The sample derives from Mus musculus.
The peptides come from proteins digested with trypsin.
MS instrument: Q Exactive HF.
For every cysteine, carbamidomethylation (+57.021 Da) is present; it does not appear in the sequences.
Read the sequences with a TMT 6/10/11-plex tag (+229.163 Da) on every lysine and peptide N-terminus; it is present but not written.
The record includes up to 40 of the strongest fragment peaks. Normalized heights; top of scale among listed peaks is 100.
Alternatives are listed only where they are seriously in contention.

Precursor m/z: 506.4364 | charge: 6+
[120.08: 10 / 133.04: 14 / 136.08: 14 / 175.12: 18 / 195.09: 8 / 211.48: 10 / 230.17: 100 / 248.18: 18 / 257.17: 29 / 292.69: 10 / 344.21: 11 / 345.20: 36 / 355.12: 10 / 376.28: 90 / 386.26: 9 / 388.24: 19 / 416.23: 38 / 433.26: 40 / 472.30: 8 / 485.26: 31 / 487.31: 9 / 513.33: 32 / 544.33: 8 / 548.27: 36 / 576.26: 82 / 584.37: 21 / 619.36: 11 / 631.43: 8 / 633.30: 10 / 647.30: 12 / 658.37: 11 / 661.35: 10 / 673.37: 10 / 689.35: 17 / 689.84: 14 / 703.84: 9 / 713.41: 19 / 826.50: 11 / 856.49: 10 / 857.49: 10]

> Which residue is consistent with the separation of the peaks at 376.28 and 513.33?
The gap comes to 137.05. The residue that fits is histidine (H), residue mass 137.06.

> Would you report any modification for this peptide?
No.

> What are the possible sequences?
DACIIEKGEEHCGHLIEAHK
Certainty: confident, 99%

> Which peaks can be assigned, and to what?
| m/z | ion |
|---|---|
| 230.17 | tag ion |
| 376.28 | y1 |
| 576.26 | b3 |
| 416.23 | b2 |
| 345.20 | b1 |
| 548.27 | a3 |
| 513.33 | y2 |
| 257.17 | y2++ |
| 584.37 | y3 |
| 713.41 | y4 |
| 388.24 | a2 |
| 689.35 | b4 |
| 133.04 | imm C(cam) |
| 826.50 | y5 |
| 355.12 | int. HCG |
| 292.69 | y3++ |
| 673.37 | int. EKGE |
| 661.35 | a4 |
| 487.31 | int. EK |
| 195.09 | int. GH |
| 544.33 | int. EKG |

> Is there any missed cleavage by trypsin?
1; cleavage was missed after K7.

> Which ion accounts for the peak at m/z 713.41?
The ion observed at m/z 713.41 is y4. It represents the last 4 residues (EAHK), charge 1+.

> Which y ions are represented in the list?
y1, y2, y3, y4 and y5.